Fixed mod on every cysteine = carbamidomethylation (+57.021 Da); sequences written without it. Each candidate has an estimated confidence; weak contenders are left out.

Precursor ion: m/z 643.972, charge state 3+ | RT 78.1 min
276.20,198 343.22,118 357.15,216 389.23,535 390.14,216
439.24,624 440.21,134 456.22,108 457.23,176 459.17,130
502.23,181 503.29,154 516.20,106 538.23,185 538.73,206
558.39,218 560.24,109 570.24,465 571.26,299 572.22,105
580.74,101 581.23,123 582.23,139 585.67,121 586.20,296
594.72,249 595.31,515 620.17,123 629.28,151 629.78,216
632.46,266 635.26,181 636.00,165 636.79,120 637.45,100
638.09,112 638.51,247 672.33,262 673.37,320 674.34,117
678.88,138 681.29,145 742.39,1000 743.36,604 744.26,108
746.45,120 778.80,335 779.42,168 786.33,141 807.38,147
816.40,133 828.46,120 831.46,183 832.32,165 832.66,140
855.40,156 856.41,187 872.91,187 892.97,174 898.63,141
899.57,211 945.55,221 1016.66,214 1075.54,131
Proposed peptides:
1. DKSQTITGDELTAMYEK (secure)
PTMs: none; Elemental formula: C81H132N20O32S; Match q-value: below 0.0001; Protein match: phosphopyruvate hydratase (AB1Y20_011702, A0AB34IJ96); Location: 276-292; Species: Prymnesium parvum; Order not fixed by the main ion series: D1-Q4, T7-G8, D9-E10, T12-A13, E16-K17
Fragment matches: 276.20 [y2], 439.24 [y3], 440.21 [y3 iso1], 459.17 [b4], 538.73 [b10++], 560.24 [b5], 570.24 [y4], 594.72 [b11++], 629.78 [y11++], 638.09 [prec-H2O+++], 673.37 [b6], 674.34 [b6 iso1], 742.39 [y6], 743.36 [y6 iso1], 746.45 [b14++ or a7], 831.46 [b8], 855.40 [y7], 1075.54 [b10]

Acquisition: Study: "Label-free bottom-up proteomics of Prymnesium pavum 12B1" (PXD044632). Origin (species): Prymnesium parvum. The protease used was trypsin. Instrument and fragmentation method: Orbitrap Fusion, CID. Fragment masses are of low resolution, good to about 0.5 m/z.